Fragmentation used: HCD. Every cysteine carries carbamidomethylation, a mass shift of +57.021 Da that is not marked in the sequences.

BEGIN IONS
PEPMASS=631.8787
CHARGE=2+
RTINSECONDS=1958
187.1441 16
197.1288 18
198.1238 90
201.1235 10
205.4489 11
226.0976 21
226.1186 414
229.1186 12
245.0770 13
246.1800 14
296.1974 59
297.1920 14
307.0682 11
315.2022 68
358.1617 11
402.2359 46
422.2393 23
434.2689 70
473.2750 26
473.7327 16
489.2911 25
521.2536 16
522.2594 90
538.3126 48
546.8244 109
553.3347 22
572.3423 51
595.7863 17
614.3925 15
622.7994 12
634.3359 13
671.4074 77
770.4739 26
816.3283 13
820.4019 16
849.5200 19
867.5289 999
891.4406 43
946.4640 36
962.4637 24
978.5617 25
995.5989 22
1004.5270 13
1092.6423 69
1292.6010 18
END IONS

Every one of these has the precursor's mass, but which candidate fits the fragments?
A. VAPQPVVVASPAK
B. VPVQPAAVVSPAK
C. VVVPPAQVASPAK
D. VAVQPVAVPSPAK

Candidate A. b and y ions that find a matching peak: 11 for A, 5 for B, 4 for C and 4 for D.

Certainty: 99%
Marked peaks: internal-PV = 197.1288; internal-PQ-CO = 198.1238; y2-NH3 = 201.1235; internal-PQ = 226.1186; internal-PVV = 296.1974; y3-H2O = 297.1920; y3 = 315.2022; y4 = 402.2359; internal-PQPV = 422.2393; y9++ = 434.2689; y5 = 473.2750; y10-H2O++ = 489.2911; y11-NH3++ = 538.3126; y11++ = 546.8244; internal-PVVVAS = 553.3347; y6 = 572.3423; y7 = 671.4074; y8 = 770.4739; y9-H2O = 849.5200; y9 = 867.5289; y10-NH3 = 978.5617; y10 = 995.5989; y11 = 1092.6423